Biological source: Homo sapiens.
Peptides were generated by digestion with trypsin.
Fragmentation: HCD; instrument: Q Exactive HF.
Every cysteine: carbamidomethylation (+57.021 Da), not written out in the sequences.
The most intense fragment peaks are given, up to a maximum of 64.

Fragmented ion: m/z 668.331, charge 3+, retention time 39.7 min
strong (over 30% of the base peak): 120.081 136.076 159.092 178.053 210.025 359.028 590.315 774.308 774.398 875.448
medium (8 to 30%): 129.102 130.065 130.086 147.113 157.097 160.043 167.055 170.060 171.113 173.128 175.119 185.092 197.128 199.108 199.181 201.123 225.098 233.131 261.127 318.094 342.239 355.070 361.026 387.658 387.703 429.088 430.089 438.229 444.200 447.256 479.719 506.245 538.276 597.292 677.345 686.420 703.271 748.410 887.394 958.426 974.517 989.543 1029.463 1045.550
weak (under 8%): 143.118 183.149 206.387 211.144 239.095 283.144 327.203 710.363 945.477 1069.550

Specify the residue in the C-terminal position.
Lysine, symbol K.

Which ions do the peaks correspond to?
129.102 [y1-H2O]; 130.086 [y1-NH3]; 147.113 [y1]; 327.203 [internal AALA]; 387.703 [y8^2]; 438.229 [y9^2]; 590.315 [y6]; 677.345 [y7]; 703.271 [b6]; 774.308 [b7]; 774.398 [y8]; 875.448 [y9]; 887.394 [b8]; 958.426 [b9]; 974.517 [y10]; 1029.463 [b10]; 1045.550 [y11]

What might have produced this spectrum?
MDQEQAALAAVTPSPTSASK (99%)

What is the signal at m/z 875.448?
Peak at m/z 875.448, assigned y9: the last 9 residues (TPSPTSASK), charge 1+.

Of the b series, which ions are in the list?
b6, b7, b8, b9 and b10.

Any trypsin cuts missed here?
It has none.

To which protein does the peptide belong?
Cytoplasmic polyadenylation element-binding protein 1 (CPEB1, Q9BZB8), residues 233 to 252.